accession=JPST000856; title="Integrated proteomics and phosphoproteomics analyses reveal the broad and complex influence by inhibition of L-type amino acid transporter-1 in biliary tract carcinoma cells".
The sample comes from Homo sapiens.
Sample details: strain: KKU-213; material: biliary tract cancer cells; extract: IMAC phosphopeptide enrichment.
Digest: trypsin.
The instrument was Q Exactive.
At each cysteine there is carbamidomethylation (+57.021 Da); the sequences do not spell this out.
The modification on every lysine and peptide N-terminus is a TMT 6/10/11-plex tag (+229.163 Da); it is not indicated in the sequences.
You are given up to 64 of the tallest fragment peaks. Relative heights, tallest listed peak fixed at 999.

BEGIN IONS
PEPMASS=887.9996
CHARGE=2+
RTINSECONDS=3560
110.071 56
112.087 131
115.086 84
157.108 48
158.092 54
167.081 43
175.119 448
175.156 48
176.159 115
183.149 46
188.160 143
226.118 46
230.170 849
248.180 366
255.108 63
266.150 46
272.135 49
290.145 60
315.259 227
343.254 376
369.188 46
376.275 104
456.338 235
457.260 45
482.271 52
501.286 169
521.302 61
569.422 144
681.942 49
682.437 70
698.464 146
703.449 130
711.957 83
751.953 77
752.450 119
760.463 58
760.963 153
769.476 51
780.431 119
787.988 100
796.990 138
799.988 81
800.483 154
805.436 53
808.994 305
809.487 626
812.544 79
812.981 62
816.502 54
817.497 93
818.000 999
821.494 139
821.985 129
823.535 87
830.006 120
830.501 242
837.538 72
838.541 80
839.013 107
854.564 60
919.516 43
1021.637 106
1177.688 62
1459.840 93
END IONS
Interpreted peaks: -
Candidate: unassigned